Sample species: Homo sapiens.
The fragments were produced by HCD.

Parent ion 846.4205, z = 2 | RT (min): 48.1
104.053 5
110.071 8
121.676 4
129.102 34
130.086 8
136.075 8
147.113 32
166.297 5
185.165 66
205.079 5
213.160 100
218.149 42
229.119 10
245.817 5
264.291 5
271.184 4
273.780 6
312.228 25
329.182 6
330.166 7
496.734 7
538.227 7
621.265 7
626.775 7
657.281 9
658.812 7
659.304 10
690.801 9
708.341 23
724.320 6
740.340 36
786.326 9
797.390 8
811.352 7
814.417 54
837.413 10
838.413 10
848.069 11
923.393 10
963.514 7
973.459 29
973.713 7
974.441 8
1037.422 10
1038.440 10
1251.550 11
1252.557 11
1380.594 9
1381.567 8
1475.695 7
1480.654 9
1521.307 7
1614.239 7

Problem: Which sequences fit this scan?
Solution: VLVETLNHEM[Oxidation]YEAK 0.99

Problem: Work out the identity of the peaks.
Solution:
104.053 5 Imm-M
110.071 8 Imm-H
121.676 4 ?
129.102 34 y1-H2O
130.086 8 y1-NH3
136.075 8 Imm-Y
147.113 32 y1
166.297 5 ?
185.165 66 a2
205.079 5 ?
213.160 100 b2
218.149 42 y2
229.119 10 int. VE
245.817 5 ?
264.291 5 ?
271.184 4 ?
273.780 6 ?
312.228 25 b3
329.182 6 y3-H2O
330.166 7 y3-NH3
496.734 7 ?
538.227 7 ?
621.265 7 ?
626.775 7 ?
657.281 9 y5
658.812 7 ?
659.304 10 ?
690.801 9 y11^2
708.341 23 y12-CH4SO^2
724.320 6 ?
740.340 36 y12^2
786.326 9 y6
797.390 8 ?
811.352 7 ?
814.417 54 p-CH4SO^2
837.413 10 p-H2O^2
838.413 10 ?
848.069 11 ?
923.393 10 y7
963.514 7 ?
973.459 29 ?
973.713 7 ?
974.441 8 ?
1037.422 10 y8
1038.440 10 ?
1251.550 11 y10
1252.557 11 y10 M+1
1380.594 9 y11
1381.567 8 ?
1475.695 7 ?
1480.654 9 ?
1521.307 7 ?
1614.239 7 ?

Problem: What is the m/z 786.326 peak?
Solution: m/z 786.326 is identified as y6, representing the last 6 residues (EMYEAK), charge 1+.